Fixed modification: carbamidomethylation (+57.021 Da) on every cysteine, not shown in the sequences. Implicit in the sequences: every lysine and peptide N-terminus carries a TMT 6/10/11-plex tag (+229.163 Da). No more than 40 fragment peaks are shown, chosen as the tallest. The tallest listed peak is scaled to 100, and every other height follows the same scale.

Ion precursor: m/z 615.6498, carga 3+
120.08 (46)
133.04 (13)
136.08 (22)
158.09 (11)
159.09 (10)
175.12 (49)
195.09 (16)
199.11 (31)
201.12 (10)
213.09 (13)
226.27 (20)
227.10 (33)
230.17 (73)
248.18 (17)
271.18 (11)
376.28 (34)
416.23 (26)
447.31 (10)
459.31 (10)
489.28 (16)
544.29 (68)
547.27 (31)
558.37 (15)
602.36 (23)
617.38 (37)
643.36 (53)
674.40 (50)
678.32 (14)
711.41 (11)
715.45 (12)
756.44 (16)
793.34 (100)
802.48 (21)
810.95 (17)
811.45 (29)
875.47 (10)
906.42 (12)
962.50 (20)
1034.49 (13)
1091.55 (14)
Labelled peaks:
b5	793.34
whole tag	230.17
y6	674.40
y1	175.12
immonium F	120.08
y5	617.38
b3	547.27
y7	811.45
b2	416.23
internal-HG	195.09
b4	678.32
b7	1034.49
b6	906.42
y1-NH3	158.09
y2-NH3	271.18
Plausible peptides:
1) GEMMDLQHGS(-18.01)LFLR (confidence 0.85)
Modified residues: dehydration on S10; Monoisotopic mass: 1843.9276 Da; Cleavages seen: 9 of 13; From protein: L-lactate dehydrogenase A chain (LDHA, P00338); Order not fixed by the main ion series: G1-E2, S10-L13

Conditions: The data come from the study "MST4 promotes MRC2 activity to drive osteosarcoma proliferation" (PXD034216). The biological source of the sample is Homo sapiens. Experimental condition: strain: SaOS-2; material: osteosarcoma cells; tmt mix: MST4 overexpression and empty vector control, three replicates each. Enzyme: trypsin. Instrument: Orbitrap Fusion; fragmentation: HCD.